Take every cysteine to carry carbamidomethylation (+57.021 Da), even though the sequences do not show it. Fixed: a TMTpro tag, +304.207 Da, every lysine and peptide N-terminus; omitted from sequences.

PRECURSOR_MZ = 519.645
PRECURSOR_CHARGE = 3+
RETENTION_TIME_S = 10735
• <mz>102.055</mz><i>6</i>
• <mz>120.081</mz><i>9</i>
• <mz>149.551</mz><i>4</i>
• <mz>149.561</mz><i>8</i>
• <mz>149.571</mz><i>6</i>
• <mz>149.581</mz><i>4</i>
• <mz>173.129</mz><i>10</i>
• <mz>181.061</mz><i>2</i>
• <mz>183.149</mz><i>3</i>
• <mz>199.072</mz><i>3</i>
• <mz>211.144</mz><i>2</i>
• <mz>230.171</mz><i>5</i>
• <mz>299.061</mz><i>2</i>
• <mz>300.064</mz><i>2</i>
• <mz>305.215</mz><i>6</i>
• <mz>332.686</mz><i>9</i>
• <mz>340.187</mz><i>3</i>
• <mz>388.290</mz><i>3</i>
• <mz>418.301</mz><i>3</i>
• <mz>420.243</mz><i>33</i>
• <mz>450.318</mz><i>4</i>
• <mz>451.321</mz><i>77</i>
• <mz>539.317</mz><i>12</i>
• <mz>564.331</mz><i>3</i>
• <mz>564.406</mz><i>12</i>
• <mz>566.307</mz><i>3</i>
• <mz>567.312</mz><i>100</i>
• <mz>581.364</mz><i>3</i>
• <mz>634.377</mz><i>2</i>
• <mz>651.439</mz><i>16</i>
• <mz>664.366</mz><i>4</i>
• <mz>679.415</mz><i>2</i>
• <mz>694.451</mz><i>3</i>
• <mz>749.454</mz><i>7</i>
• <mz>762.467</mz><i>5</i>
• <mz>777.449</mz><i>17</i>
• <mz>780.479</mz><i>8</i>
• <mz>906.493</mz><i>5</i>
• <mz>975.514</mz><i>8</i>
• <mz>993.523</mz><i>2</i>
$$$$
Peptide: DFPLESIK, near certain
Elemental formula: C60[13C]14H119N11[15N]4O20
Share of listed intensity explained: 81%
Backbone bonds with an ion: 7 of 7
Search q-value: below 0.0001
Precursor neutral mass: 1555.913 Da
Fragment assignments: 567.312: b2, 451.321: y1, 420.243: b1, 777.449: b4, 651.439: y3, 564.406: y2, 539.317: a2, 120.081: imm(F), 780.479: y4, 975.514: b6-18, 749.454: a4, 102.055: imm(E), 305.215: whole tag, 762.467: y4-18, 906.493: b5, 664.366: b3, 183.149: internal PL-28, 340.187: internal PLE, 993.523: b6, 211.144: internal PL

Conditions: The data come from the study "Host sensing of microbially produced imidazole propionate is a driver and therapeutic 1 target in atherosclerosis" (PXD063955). Sample source (organism): Mus musculus. Peptides were generated by digestion with trypsin. Acquisition details: instrument Orbitrap Fusion, fragmentation HCD.